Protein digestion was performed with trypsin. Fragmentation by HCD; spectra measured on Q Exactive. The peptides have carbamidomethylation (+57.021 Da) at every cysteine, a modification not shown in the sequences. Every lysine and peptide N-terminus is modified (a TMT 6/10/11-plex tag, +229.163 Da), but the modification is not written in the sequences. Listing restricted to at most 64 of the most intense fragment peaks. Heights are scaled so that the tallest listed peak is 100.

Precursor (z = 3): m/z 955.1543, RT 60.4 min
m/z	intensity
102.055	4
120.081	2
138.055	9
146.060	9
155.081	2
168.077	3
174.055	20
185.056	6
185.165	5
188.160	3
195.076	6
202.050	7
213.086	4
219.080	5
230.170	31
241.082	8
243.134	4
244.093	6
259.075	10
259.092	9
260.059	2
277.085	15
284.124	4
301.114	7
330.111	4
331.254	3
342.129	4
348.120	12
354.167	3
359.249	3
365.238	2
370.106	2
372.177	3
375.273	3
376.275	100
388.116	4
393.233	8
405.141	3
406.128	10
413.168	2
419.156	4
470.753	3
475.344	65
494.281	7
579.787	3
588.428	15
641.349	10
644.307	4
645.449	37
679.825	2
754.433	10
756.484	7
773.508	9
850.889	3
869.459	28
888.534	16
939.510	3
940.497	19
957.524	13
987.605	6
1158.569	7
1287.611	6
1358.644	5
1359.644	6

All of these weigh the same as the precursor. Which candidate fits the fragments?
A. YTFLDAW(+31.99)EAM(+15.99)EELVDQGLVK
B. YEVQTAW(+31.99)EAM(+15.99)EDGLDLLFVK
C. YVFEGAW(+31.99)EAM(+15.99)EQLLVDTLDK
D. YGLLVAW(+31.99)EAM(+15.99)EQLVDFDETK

Choice A (YTFLDAW(+31.99)EAM(+15.99)EELVDQGLVK).

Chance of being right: 90%
Annotated peaks:
imm. E	102.055
imm. F	120.081
internal-AM(+15.99)	219.080
whole tag	230.170
internal-EE-H2O	241.082
internal-EL	243.134
internal-DQ	244.093
internal-M(+15.99)E-H2O	259.075
internal-EE	259.092
internal-M(+15.99)E	277.085
internal-DQG	301.114
internal-W(+31.99)E-H2O	330.111
internal-W(+31.99)E	348.120
internal-EEL-H2O	354.167
y1-NH3	359.249
a1	365.238
internal-EEL	372.177
y1	376.275
internal-M(+15.99)EE-H2O	388.116
b1	393.233
internal-DAW(+31.99)	405.141
internal-M(+15.99)EE	406.128
internal-AW(+31.99)E	419.156
y2	475.344
b2	494.281
y3	588.428
b3	641.349
y4	645.449
b4	754.433
y5-NH3	756.484
y5	773.508
b5	869.459
y6	888.534
b6	940.497
y7	987.605
b7	1158.569
b8	1287.611
b9	1358.644
b9 iso1	1359.644